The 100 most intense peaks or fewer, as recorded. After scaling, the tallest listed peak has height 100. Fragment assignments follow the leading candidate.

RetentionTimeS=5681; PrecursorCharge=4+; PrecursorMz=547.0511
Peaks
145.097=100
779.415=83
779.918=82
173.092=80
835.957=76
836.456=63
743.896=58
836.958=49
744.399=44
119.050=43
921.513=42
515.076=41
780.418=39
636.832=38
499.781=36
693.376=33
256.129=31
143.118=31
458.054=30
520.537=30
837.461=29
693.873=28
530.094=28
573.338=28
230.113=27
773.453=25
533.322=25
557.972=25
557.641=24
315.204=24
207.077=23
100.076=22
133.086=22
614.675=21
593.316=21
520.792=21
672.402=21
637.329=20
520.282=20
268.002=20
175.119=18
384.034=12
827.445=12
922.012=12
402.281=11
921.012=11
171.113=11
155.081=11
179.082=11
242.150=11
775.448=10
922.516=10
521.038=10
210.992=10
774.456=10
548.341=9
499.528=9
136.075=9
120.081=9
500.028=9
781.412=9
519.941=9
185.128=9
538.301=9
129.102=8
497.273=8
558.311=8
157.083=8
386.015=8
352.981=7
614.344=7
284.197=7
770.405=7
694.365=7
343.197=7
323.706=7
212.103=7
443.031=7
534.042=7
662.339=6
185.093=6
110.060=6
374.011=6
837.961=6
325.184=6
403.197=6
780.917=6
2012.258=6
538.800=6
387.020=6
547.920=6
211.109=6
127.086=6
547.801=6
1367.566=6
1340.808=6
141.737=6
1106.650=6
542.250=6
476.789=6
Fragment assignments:
a2	145.097
y13^2	779.415
y13^2 iso1	779.918
b2	173.092
y14^2	835.957
y14^2 iso1	836.456
y12^2	743.896
y14^2 iso2	836.958
y12^2 iso1	744.399
y13^2 iso2	780.418
y10^2	636.832
y11^2	693.376
b3-18	256.129
internal-GI-28	143.118
y14^2 iso3	837.461
y11^2 iso1	693.873
internal-TAG	230.113
y4	533.322
y14^3 iso1	557.972
y14^3	557.641
y9^2	593.316
y10^2 iso1	637.329
y1	175.119
y14-17^2	827.445
y3	402.281
y16^2	921.012
internal-GI	171.113
b2-18	155.081
internal-AGI	242.150
y6	775.448
y13^3	519.941
internal-LA	185.128
b6-18	497.273
y14^3 iso2	558.311
y16^3	614.344
internal-GIL	284.197
internal-TAGI	343.197
y5^2	323.706
internal-TAG-18	212.103
y13^2 iso3	780.917
First choice: ATTAGILATLSHC(+57.02)IELMVKR 99%
Modifications: carbamidomethylation on C13; Elemental formula: C94H165N27O28S2; Monoisotopic mass: 2184.1759 Da; Precursor mass error: -0.3 ppm; Bonds covered: 13 of 19; Protein match: Ceramide transfer protein (CERT1, Q9Y5P4); Position in protein: 250-269; Taxon: Homo sapiens; Measured neutral mass: 2184.175 Da

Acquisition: Sample: Homo sapiens. Tryptic digests of Jurkat lysates; K-GG peptide immunoprecipitation with crosslinked antibody; offline basic reversed-phase fractionation (8 fractions) for SILAC samples; LC-MS/MS on Q Exactive. Recorded for this sample: strain: Jurkat; extract: K-GG peptide immunoprecipitation; method: SILAC triple labelling (light/medium/heavy), basic reversed-phase fractionation; fraction: basic reversed-phase fraction 8. Protease used: trypsin. Peptide fragmentation: HCD.